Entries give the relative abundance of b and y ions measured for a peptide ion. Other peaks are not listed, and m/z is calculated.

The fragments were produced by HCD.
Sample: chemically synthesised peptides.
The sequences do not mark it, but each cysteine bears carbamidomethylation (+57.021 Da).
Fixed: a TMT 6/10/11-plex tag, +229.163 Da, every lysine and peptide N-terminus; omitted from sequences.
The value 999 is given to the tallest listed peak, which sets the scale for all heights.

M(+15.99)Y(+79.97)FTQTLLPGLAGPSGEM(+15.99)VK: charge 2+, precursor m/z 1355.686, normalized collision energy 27
376.2757 (150) y1
377.2056 (20) b1
475.3441 (20) y2
620.2353 (30) b2
622.3796 (60) y3
751.4221 (10) y4
767.3037 (30) b3
808.4436 (40) y5
868.3514 (20) b4
895.4756 (10) y6
992.5284 (90) y7
996.4099 (60) b5
1049.5498 (240) y8
1097.4576 (40) b6
1120.5870 (160) y9
1210.5416 (120) b7
1233.6710 (40) y10
1290.6925 (50) y11
1387.7452 (999) y12
1477.7000 (20) b10
1500.8293 (130) y13
1590.7841 (60) b11
1613.9135 (40) y14
1661.8212 (90) b12
1714.9611 (40) y15
1718.8427 (20) b13

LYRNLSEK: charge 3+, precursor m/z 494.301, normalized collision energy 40
331.7130 (190) b3^2
343.2543 (320) b1
376.2757 (999) y1
388.7345 (70) b4^2
488.7925 (70) b6^2
505.3183 (410) y2
506.3176 (290) b2
553.3138 (100) b7^2
569.8245 (80) y7^2
592.3503 (589) y3
705.4344 (140) y4
819.4774 (130) y5
889.5457 (30) b5
1105.6204 (30) b7

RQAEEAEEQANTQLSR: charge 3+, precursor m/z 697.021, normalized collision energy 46
175.1190 (639) y1
193.6393 (110) b1^2
257.6686 (130) b2^2
262.1510 (300) y2
293.1871 (90) b3^2
357.7084 (559) b4^2
375.2350 (250) y3
386.2713 (260) b1
422.2297 (999) b5^2
457.7483 (370) b6^2
503.2936 (180) y4
514.3299 (50) b2
522.2696 (589) b7^2
585.3670 (70) b3
586.7909 (410) b8^2
604.3413 (230) y5
650.8202 (270) b9^2
688.3260 (20) y12^2
714.4096 (230) b4
718.3842 (260) y6
743.3602 (40) b11^2
789.4213 (330) y7
843.4522 (330) b5
914.4893 (110) b6
917.4799 (130) y8
1043.5319 (150) b7
1046.5225 (70) y9
1172.5745 (90) b8
1175.5651 (30) y10
1246.6022 (20) y11
1300.6331 (10) b9

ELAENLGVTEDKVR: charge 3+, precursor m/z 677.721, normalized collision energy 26
175.1190 (200) y1
274.1874 (30) y2
316.2263 (999) y3^2
359.2128 (160) b1
373.7397 (250) y4^2
472.2969 (80) b2
488.7849 (70) y6^2
543.3340 (60) b3
566.8298 (80) y8^2
623.3718 (50) y9^2
631.4453 (30) y3
672.3766 (519) b4
680.3933 (180) y10^2
744.9146 (60) y11^2
746.4722 (40) y4
780.4332 (140) y12^2
786.4195 (200) b5
836.9752 (250) y13^2
875.5148 (50) y5
929.0221 (330) b13^2
956.5250 (170) b7
976.5625 (130) y6
1055.5934 (60) b8
1132.6523 (80) y8
1285.6837 (50) b10
1400.7107 (220) b11